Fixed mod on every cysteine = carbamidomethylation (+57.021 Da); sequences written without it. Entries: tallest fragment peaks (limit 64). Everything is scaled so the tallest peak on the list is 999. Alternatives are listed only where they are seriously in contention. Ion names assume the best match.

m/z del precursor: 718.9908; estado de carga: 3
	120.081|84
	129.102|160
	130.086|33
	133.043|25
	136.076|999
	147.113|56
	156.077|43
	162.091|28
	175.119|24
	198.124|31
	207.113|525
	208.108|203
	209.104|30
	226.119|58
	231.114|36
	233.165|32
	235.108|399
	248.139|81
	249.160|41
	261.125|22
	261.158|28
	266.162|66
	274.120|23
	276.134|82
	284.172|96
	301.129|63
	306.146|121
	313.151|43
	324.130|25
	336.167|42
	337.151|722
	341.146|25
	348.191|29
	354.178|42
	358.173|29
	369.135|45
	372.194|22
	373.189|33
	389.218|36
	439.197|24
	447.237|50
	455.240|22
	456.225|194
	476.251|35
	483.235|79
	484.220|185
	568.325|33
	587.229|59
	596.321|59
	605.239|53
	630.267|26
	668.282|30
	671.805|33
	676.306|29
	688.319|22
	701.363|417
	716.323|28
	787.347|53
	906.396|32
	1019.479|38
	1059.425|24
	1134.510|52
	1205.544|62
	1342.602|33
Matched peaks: 129.102 is y1-18, 130.086 is y1-17, 133.043 is imm(C(cam)), 136.076 is imm(Y), 147.113 is y1, 207.113 is a2, 209.104 is internal-AH, 235.108 is b2, 266.162 is y2-18, 274.120 is internal-IC, 284.172 is y2, 301.129 is internal-YH, 306.146 is b3, 324.130 is internal-HAD, 348.191 is internal-AYI, 369.135 is internal-CAH, 447.237 is y3, 671.805 is y11^2+, 676.306 is y5, 787.347 is y13^2+, 906.396 is y7, 1019.479 is y8, 1134.510 is y9, 1205.544 is y10, 1342.602 is y11
Peptide: YAAYICAHADLTENDYHK 99%
Matched intensity: 50%
Protein match: Peptidase S9 prolyl oligopeptidase catalytic domain-containing protein (TDE_0100, Q73RI8)
Location: 26-43
Neutral mass: 2153.951 Da

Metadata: Material from Treponema denticola ATCC 35405 was analysed. Sample conditions: strain: ATCC 35405. Peptides were produced with trypsin as the protease. Mass spectrometer: Q Exactive. Fragmentation method: HCD.